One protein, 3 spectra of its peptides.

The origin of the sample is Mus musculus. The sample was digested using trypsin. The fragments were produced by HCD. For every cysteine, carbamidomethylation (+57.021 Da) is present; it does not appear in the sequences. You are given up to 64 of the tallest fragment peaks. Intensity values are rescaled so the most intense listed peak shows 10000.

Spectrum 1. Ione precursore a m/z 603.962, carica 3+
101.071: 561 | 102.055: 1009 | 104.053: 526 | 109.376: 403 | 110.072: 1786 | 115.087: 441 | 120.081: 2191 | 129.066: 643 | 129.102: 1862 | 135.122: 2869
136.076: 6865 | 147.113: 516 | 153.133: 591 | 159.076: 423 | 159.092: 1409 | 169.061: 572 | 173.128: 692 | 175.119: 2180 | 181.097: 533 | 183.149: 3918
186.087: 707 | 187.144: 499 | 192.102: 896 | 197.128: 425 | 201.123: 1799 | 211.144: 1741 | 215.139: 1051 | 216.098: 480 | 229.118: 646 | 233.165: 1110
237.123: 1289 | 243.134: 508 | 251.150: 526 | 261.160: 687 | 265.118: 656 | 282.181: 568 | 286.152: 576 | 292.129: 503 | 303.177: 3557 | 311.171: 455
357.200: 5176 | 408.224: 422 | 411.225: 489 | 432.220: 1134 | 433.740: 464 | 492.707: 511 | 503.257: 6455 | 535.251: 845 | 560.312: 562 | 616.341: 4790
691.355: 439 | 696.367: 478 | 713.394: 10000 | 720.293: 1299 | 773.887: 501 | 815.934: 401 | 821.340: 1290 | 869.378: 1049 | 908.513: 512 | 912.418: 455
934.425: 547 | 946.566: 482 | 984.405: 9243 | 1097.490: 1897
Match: YTGREFDDLPLAEQR
ID confidence: 0.99
Not ruled out: nothing close
Matched peaks:
101.071: 561 "imm(Q)" | 102.055: 1009 "imm(E)" | 104.053: 526 "n/a" | 109.376: 403 "n/a" | 110.072: 1786 "n/a" | 115.087: 441 "n/a" | 120.081: 2191 "imm(F)" | 129.066: 643 "n/a" | 129.102: 1862 "n/a" | 135.122: 2869 "n/a"
136.076: 6865 "imm(Y)" | 147.113: 516 "n/a" | 153.133: 591 "n/a" | 159.076: 423 "internal-TG" | 159.092: 1409 "n/a" | 169.061: 572 "n/a" | 173.128: 692 "n/a" | 175.119: 2180 "y1" | 181.097: 533 "n/a" | 183.149: 3918 "internal-LP-28"
186.087: 707 "n/a" | 187.144: 499 "n/a" | 192.102: 896 "n/a" | 197.128: 425 "n/a" | 201.123: 1799 "internal-DL-28" | 211.144: 1741 "internal-LP" | 215.139: 1051 "n/a" | 216.098: 480 "n/a" | 229.118: 646 "internal-DL" | 233.165: 1110 "n/a"
237.123: 1289 "a2" | 243.134: 508 "n/a" | 251.150: 526 "n/a" | 261.160: 687 "n/a" | 265.118: 656 "b2" | 282.181: 568 "internal-PLA" | 286.152: 576 "y2-17" | 292.129: 503 "n/a" | 303.177: 3557 "y2" | 311.171: 455 "n/a"
357.200: 5176 "y6(2+)" | 408.224: 422 "n/a" | 411.225: 489 "internal-PLAE" | 432.220: 1134 "y3" | 433.740: 464 "n/a" | 492.707: 511 "b8(2+)" | 503.257: 6455 "y4" | 535.251: 845 "n/a" | 560.312: 562 "n/a" | 616.341: 4790 "y5"
691.355: 439 "n/a" | 696.367: 478 "y6-17" | 713.394: 10000 "y6" | 720.293: 1299 "n/a" | 773.887: 501 "n/a" | 815.934: 401 "n/a" | 821.340: 1290 "n/a" | 869.378: 1049 "b7" | 908.513: 512 "n/a" | 912.418: 455 "n/a"
934.425: 547 "n/a" | 946.566: 482 "n/a" | 984.405: 9243 "b8" | 1097.490: 1897 "b9"

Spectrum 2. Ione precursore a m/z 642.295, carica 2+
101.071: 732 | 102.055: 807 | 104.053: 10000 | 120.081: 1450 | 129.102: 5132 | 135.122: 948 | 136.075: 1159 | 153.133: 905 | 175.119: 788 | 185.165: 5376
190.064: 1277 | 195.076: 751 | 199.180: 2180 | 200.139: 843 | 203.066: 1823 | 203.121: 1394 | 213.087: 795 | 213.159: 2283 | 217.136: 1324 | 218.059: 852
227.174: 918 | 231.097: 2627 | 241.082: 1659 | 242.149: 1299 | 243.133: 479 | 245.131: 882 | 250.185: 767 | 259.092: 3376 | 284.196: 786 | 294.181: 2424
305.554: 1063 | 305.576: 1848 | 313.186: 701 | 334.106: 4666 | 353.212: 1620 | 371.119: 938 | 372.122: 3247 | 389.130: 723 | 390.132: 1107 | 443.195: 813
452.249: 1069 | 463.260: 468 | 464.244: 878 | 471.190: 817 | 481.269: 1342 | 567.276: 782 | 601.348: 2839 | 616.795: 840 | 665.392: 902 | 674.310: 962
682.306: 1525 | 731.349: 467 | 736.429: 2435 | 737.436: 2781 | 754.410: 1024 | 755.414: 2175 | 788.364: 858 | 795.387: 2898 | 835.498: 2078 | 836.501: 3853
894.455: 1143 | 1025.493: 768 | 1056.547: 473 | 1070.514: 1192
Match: EEMVLDDSAKF
ID confidence: 0.99
Not ruled out: nothing close
Matched peaks:
101.071: 732 "n/a" | 102.055: 807 "a1" | 104.053: 10000 "imm(M)" | 120.081: 1450 "imm(F)" | 129.102: 5132 "n/a" | 135.122: 948 "n/a" | 136.075: 1159 "n/a" | 153.133: 905 "n/a" | 175.119: 788 "n/a" | 185.165: 5376 "n/a"
190.064: 1277 "n/a" | 195.076: 751 "n/a" | 199.180: 2180 "n/a" | 200.139: 843 "n/a" | 203.066: 1823 "n/a" | 203.121: 1394 "n/a" | 213.087: 795 "n/a" | 213.159: 2283 "n/a" | 217.136: 1324 "n/a" | 218.059: 852 "n/a"
227.174: 918 "n/a" | 231.097: 2627 "a2" | 241.082: 1659 "b2-18" | 242.149: 1299 "n/a" | 243.133: 479 "n/a" | 245.131: 882 "n/a" | 250.185: 767 "n/a" | 259.092: 3376 "b2" | 284.196: 786 "n/a" | 294.181: 2424 "y2"
305.554: 1063 "n/a" | 305.576: 1848 "n/a" | 313.186: 701 "n/a" | 334.106: 4666 "n/a" | 353.212: 1620 "n/a" | 371.119: 938 "n/a" | 372.122: 3247 "b3-18" | 389.130: 723 "internal-DDSA" | 390.132: 1107 "b3" | 443.195: 813 "n/a"
452.249: 1069 "y4" | 463.260: 468 "n/a" | 464.244: 878 "n/a" | 471.190: 817 "b4-18" | 481.269: 1342 "n/a" | 567.276: 782 "y5" | 601.348: 2839 "n/a" | 616.795: 840 "n/a" | 665.392: 902 "n/a" | 674.310: 962 "n/a"
682.306: 1525 "y6" | 731.349: 467 "n/a" | 736.429: 2435 "n/a" | 737.436: 2781 "n/a" | 754.410: 1024 "n/a" | 755.414: 2175 "n/a" | 788.364: 858 "n/a" | 795.387: 2898 "y7" | 835.498: 2078 "n/a" | 836.501: 3853 "n/a"
894.455: 1143 "y8" | 1025.493: 768 "y9" | 1056.547: 473 "n/a" | 1070.514: 1192 "n/a"

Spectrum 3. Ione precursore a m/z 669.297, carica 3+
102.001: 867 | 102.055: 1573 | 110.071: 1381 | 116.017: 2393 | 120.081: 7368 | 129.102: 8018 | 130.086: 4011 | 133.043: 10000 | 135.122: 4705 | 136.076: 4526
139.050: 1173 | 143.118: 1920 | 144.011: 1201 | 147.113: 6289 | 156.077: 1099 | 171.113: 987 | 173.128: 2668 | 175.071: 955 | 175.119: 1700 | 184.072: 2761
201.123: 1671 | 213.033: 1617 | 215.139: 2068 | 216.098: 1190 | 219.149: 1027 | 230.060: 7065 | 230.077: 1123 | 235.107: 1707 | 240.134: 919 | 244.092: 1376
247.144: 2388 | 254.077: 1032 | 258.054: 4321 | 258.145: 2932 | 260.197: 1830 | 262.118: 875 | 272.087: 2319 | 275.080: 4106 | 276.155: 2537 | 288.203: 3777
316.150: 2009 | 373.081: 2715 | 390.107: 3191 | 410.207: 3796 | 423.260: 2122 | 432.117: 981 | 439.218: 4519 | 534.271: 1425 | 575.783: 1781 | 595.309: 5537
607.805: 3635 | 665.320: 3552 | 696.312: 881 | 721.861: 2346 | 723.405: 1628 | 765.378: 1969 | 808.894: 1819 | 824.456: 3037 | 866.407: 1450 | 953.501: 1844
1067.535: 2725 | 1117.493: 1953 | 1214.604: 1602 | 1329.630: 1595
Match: CNDSSLDFNETKGVYEK
ID confidence: 0.99
Not ruled out: nothing close
Matched peaks:
102.001: 867 "n/a" | 102.055: 1573 "imm(E)" | 110.071: 1381 "n/a" | 116.017: 2393 "n/a" | 120.081: 7368 "imm(F)" | 129.102: 8018 "y1-18" | 130.086: 4011 "y1-17" | 133.043: 10000 "a1" | 135.122: 4705 "n/a" | 136.076: 4526 "imm(Y)"
139.050: 1173 "n/a" | 143.118: 1920 "n/a" | 144.011: 1201 "n/a" | 147.113: 6289 "y1" | 156.077: 1099 "n/a" | 171.113: 987 "n/a" | 173.128: 2668 "internal-SL-28" | 175.071: 955 "internal-SS" | 175.119: 1700 "n/a" | 184.072: 2761 "n/a"
201.123: 1671 "internal-SL" | 213.033: 1617 "n/a" | 215.139: 2068 "n/a" | 216.098: 1190 "internal-NE-28" | 219.149: 1027 "n/a" | 230.060: 7065 "n/a" | 230.077: 1123 "internal-ND" | 235.107: 1707 "n/a" | 240.134: 919 "n/a" | 244.092: 1376 "internal-NE"
247.144: 2388 "n/a" | 254.077: 1032 "n/a" | 258.054: 4321 "b2-17" | 258.145: 2932 "y2-18" | 260.197: 1830 "n/a" | 262.118: 875 "internal-FN" | 272.087: 2319 "n/a" | 275.080: 4106 "b2" | 276.155: 2537 "y2" | 288.203: 3777 "n/a"
316.150: 2009 "internal-SLD" | 373.081: 2715 "b3-17" | 390.107: 3191 "b3" | 410.207: 3796 "n/a" | 423.260: 2122 "n/a" | 432.117: 981 "n/a" | 439.218: 4519 "y3" | 534.271: 1425 "y9(2+)" | 575.783: 1781 "n/a" | 595.309: 5537 "y5"
607.805: 3635 "y10(2+)" | 665.320: 3552 "y11(2+)" | 696.312: 881 "n/a" | 721.861: 2346 "y12(2+)" | 723.405: 1628 "y6" | 765.378: 1969 "y13(2+)" | 808.894: 1819 "y14(2+)" | 824.456: 3037 "y7" | 866.407: 1450 "y15(2+)" | 953.501: 1844 "y8"
1067.535: 2725 "y9" | 1117.493: 1953 "n/a" | 1214.604: 1602 "y10" | 1329.630: 1595 "y11"

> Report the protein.
Sarcoplasmic/endoplasmic reticulum calcium ATPase 1 (Atp2a1, Q8R429).

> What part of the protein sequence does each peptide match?
CNDSSLDFNETKGVYEK (420-436), EEMVLDDSAKF (574-584), YTGREFDDLPLAEQR (653-667).

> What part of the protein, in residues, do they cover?
The peptides cover 43 of the 994 residues, i.e. 4%.